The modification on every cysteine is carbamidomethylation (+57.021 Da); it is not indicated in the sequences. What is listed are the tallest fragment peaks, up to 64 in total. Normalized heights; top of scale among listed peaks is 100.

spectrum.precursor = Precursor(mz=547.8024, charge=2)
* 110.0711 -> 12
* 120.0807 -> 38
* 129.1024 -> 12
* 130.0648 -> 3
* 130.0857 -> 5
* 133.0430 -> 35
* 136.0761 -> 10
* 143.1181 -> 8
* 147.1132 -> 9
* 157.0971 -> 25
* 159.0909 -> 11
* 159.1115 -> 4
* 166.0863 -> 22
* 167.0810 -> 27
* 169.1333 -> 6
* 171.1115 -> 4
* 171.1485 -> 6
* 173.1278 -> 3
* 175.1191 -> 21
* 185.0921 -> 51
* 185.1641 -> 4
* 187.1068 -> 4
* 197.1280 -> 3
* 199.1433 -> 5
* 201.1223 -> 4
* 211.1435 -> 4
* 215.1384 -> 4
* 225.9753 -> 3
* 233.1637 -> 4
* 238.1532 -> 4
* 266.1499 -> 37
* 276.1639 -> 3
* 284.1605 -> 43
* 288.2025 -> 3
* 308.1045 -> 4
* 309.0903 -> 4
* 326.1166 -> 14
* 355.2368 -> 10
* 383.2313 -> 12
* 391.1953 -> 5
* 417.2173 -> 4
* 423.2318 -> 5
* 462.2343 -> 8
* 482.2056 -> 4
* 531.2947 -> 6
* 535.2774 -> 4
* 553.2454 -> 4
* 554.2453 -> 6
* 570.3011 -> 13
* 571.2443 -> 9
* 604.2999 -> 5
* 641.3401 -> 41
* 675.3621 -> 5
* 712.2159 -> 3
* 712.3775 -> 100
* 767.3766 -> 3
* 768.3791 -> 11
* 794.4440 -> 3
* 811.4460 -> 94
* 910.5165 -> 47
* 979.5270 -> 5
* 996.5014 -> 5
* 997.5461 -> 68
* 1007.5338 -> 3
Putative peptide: PSVVAAFFTR - 99%
Elemental formula: C52H79N13O13
Precursor error: -1.6 ppm
Explained intensity: 71%
Cleavages seen: 9 of 9
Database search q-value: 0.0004
Neutral mass: 1093.590 Da
Stretches of unproven order: none
Fragment ions: y6 (712.3775) | y7 (811.4460) | y9 (997.5461) | b2 (185.0921) | y8 (910.5165) | b3 (284.1605) | y5 (641.3401) | imm. F (120.0807) | b3-H2O (266.1499) | b2-H2O (167.0810) | a2 (157.0971) | y1 (175.1191) | y4 (570.3011) | b4 (383.2313) | a4 (355.2368) | int VA-CO (143.1181) | int VV-CO (171.1485) | y3 (423.2318) | y9-H2O (979.5270) | int VV (199.1433) | int VA (171.1115) | int SV (187.1068) | int SV-CO (159.1115) | y2 (276.1639)

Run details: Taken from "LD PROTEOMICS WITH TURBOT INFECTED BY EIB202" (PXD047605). Organism: Scophthalmus maximus. Recorded for this sample: material: liver lipid droplets; time: 48 hours post-injection; treatment: PBS injection (control). Enzyme used for proteolysis: trypsin. Instrument and fragmentation method: Q Exactive HF, HCD.